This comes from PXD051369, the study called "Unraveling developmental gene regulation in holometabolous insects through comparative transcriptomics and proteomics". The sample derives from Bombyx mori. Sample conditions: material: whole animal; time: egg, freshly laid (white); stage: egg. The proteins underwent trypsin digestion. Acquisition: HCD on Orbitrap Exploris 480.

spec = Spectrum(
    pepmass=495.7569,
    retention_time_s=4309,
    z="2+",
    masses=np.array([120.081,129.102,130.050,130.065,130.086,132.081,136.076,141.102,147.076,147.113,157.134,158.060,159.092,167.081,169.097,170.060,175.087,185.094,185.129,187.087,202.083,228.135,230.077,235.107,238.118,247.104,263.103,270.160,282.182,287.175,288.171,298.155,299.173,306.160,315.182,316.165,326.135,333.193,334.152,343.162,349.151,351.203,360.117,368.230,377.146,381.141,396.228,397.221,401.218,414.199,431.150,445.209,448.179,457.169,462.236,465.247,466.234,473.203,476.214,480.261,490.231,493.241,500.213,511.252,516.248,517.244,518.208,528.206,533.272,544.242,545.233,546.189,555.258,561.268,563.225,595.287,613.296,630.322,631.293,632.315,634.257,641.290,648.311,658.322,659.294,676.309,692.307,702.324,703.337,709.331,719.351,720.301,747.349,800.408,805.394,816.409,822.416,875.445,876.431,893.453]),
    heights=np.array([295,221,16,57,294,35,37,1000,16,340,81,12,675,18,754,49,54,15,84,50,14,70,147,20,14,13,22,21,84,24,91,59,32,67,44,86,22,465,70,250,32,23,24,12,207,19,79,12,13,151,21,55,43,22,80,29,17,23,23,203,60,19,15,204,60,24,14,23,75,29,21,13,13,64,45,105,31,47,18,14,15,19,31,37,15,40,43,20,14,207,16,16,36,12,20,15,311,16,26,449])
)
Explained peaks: 147.113 (y1); 333.193 (y2); 480.261 (y3); 595.287 (y4); 709.331 (y5); 822.416 (y6); 893.453 (y7); 169.097 (b2); 282.182 (b3); 396.228 (b4); 511.252 (b5); 658.322 (b6); 129.102 (y1-18); 130.086 (y1-17); 315.182 (y2-18); 316.165 (y2-17); 692.307 (y5-17); 805.394 (y6-17); 875.445 (y7-18); 876.431 (y7-17); 493.241 (b5-18); 641.290 (b6-17); 141.102 (a2); 368.230 (a4); 630.322 (a6); 157.134 (internal-AL-28); 185.129 (internal-AL); 202.083 (internal-ND-28); 228.135 (internal-LN); 230.077 (internal-ND); 235.107 (internal-DF-28); 263.103 (internal-DF); 299.173 (internal-ALN); 343.162 (internal-LND); 377.146 (internal-NDF); 414.199 (internal-ALND); 490.231 (internal-LNDF); 563.225 (internal-NDFW); 120.081 (imm(F)); 159.092 (imm(W))
Top candidate: PALNDFWK - 99%
Mods: none
Monoisotopic mass: 989.4971 Da
Explained intensity: 80%
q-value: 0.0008
Species: Bombyx mori
Neutral mass: 989.499 Da
Peptide ends: one end was not made by the enzyme
Residues whose order the peaks leave open: none